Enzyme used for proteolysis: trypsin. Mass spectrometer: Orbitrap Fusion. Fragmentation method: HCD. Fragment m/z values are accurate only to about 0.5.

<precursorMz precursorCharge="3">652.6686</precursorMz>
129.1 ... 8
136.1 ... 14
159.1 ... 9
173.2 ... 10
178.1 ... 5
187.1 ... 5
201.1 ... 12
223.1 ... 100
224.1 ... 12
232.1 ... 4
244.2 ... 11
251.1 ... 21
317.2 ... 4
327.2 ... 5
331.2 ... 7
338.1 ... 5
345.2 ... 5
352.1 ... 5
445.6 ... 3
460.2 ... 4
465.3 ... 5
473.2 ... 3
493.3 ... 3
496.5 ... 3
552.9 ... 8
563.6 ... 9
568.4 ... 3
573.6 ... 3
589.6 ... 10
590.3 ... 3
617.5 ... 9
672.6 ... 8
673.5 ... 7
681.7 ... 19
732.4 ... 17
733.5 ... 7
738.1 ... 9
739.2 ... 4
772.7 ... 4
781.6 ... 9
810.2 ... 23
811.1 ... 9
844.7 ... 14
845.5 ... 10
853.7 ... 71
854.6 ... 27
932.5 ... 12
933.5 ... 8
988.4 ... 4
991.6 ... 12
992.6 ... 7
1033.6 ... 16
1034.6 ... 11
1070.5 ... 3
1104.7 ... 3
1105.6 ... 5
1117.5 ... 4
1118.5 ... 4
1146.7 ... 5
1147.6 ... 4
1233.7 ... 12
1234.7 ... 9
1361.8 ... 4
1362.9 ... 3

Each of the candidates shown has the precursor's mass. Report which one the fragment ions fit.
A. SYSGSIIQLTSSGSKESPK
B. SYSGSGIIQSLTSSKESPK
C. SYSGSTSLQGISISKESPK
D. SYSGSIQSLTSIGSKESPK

Answer: D
b and y ions matched in the spectrum: 12 for A, 9 for B, 10 for C and 19 for D.

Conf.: near certain
Fragment ions: y2 at 244.2, y3 at 331.2, y4 at 460.2, y7 at 732.4, y8 at 845.5, y9 at 932.5, y10 at 1033.6, y11 at 1146.7, y12 at 1233.7, y12²⁺ at 617.5, y13 at 1361.8, y13²⁺ at 681.7, y14²⁺ at 738.1, y15²⁺ at 781.6, y16²⁺ at 810.2, y17²⁺ at 853.7, b2 at 251.1, b3 at 338.1, y1-H2O at 129.1, y17-H2O²⁺ at 844.7, a2 at 223.1, immonium Y at 136.1, y7+i at 733.5, y9+i at 933.5, y10+i at 1034.6, y11+i at 1147.6, y12+i at 1234.7, y13+i at 1362.9